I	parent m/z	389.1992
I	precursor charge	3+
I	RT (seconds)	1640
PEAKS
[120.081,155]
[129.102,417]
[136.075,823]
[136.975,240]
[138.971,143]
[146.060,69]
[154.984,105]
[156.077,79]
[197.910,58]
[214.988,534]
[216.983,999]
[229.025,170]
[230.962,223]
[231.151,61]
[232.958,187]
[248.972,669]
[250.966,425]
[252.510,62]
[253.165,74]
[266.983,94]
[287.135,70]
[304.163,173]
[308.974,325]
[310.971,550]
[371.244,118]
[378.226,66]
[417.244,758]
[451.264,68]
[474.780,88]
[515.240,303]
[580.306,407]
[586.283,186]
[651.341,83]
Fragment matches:
m/z 136.075: imm Y
m/z 417.244: y3
m/z 580.306: y4
m/z 515.240: b5
m/z 586.283: b6
m/z 304.163: y2
m/z 651.341: y5
m/z 287.135: y2-NH3
Best candidate: KAEADAYIRE
Confidence: 0.90
Alternative assignments: none found
Mods: none; Molecular formula: C50H80N14O18; Explained intensity: 32%; Bond coverage: 4 of 9; Neutral mass: 1164.576 Da; Residues whose order the peaks leave open: K1-D5, R9-E10

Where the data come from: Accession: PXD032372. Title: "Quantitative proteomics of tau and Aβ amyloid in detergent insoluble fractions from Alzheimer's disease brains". This sample is of Homo sapiens origin. The protein sample was treated with Lys-N for digestion. Acquisition: HCD on Orbitrap Eclipse.